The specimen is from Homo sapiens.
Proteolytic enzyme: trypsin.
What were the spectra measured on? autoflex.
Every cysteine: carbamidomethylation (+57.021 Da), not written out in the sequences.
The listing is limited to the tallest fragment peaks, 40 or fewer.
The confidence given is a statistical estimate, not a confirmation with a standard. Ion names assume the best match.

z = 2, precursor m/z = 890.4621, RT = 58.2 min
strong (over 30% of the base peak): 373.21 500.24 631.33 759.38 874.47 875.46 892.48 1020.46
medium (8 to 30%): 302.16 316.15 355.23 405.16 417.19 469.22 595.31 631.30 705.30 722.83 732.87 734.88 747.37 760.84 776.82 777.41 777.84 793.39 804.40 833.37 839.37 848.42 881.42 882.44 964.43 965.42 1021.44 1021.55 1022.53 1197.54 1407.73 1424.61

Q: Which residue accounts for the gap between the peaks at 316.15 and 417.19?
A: The gap comes to 101.04. The residue that fits is threonine (T), residue mass 101.05.

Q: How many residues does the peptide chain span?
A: It contains 15 residues.

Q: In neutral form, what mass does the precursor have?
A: By the relation M = (m/z − 1.00728) × 2, M is 1778.910 Da.

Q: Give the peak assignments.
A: 316.15 (b3) | 373.21 (y3) | 417.19 (b4) | 500.24 (b5-H2O) | 631.33 (b6) | 759.38 (b7) | 777.41 (y6) | 874.47 (y7) | 1021.55 (y8) | 1407.73 (b12)

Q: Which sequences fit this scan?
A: SLDTTLQFPFKEPEK
Probability correct: 0.99